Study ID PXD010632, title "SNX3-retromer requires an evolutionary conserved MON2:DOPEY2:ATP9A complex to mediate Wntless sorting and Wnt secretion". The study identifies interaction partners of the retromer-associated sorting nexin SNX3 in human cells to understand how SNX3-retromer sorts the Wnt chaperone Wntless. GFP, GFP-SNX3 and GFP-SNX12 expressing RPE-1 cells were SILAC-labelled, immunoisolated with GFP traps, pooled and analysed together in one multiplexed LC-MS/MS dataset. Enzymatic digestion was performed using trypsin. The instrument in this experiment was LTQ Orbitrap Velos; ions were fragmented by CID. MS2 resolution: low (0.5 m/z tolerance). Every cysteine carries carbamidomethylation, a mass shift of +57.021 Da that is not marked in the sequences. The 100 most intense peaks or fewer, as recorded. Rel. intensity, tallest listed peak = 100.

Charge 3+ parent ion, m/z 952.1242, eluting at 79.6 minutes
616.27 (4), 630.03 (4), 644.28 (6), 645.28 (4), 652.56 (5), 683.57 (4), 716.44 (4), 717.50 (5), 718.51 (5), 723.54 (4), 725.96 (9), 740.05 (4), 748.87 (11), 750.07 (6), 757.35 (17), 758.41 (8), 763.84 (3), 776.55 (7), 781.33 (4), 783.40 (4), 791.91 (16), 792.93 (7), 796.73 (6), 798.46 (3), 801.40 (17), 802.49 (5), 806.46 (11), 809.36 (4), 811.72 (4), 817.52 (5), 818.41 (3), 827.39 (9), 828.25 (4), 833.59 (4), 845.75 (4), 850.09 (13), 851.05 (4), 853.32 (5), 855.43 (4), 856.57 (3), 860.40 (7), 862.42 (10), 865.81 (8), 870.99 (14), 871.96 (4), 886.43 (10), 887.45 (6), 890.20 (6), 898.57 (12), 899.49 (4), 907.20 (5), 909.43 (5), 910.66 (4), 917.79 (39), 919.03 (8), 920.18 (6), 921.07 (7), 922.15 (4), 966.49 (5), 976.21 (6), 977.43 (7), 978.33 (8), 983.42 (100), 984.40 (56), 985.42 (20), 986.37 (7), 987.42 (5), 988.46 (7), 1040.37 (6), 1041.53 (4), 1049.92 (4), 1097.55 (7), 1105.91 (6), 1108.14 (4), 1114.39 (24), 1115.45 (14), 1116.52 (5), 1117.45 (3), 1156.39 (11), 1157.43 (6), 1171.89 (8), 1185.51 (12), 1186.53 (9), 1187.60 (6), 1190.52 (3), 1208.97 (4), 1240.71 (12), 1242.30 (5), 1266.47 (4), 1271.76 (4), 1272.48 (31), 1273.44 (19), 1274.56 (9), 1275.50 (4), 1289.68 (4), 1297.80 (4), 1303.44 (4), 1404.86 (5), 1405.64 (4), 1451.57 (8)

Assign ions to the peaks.
757.35 [y6], 886.43 [y7], 983.42 [y8], 1114.39 [y9], 1185.51 [y10], 1272.48 [y11], 850.09 [y14²⁺], 1171.89 [y19²⁺], 644.28 [b5], 1156.39 [b9], 1303.44 [b10], 725.96 [b11²⁺], 791.91 [b12²⁺], 870.99 [b14²⁺], 806.46 [b20³⁺], 898.57 [y15-H2O²⁺], 758.41 [y6+i], 887.45 [y7+i], 984.40 [y8+i], 1115.45 [y9+i], 1157.43 [b9+i], 1186.53 [y10+i], 1273.44 [y11+i]

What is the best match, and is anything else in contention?
YPDHMK[+4.0251]QHDFFK[+4.0251]SAMPEGYVQER[+6.0201]
Match confidence: high, 99%
Lower-ranked matches: nothing close

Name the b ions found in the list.
b5, b9, b10, b11, b12, b14 and b20.

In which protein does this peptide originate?
Green fluorescent protein (GFP, P42212, Aequorea victoria), residues 74 to 96.